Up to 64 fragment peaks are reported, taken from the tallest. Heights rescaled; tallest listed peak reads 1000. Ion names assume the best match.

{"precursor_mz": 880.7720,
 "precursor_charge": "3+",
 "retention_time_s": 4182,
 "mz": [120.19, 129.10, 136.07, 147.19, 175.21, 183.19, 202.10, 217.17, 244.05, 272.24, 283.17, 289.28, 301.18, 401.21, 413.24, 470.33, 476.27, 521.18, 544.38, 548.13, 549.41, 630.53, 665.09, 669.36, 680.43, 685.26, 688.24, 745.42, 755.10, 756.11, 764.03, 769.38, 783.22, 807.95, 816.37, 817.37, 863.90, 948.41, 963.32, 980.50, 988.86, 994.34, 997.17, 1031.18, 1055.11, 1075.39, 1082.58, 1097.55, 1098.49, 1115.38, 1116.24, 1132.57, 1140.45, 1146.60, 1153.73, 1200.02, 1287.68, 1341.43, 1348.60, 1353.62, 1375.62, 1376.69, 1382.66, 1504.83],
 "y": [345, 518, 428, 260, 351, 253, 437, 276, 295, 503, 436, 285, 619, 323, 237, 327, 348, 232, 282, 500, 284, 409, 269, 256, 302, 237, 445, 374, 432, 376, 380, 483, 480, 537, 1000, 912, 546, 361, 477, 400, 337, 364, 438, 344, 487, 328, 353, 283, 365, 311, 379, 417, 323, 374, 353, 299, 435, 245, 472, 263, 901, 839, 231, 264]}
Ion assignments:
* 147.19 = y1 +K
* 544.38 = y5
* 1075.39 = y10
* 769.38 = y14(2+)
* 948.41 = y18(2+)
* 745.42 = b6
* 816.37 = b7 +A
* 783.22 = b14(2+)
* 129.10 = a1 or y1-18
* 244.05 = y2-17 or y4(2+)
* 120.19 = immonium F
Potential peptides:
1) RLFSQLAGDDM[+15.9949]EVSAAELM[+15.9949]GILNK	good, 90%
Chemical formula: C112H186N30O39S2 | Theoretical neutral mass: 2639.2935 Da | Precursor mass error: +0.3 ppm | Bond coverage: 6 of 23 | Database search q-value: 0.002

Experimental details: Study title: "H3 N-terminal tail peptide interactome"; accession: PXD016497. The sample material stems from Xenopus laevis. The proteins were cleaved with trypsin. Instrument: Orbitrap Fusion; fragmentation: HCD. Expect fragment mass errors of up to 0.5 m/z.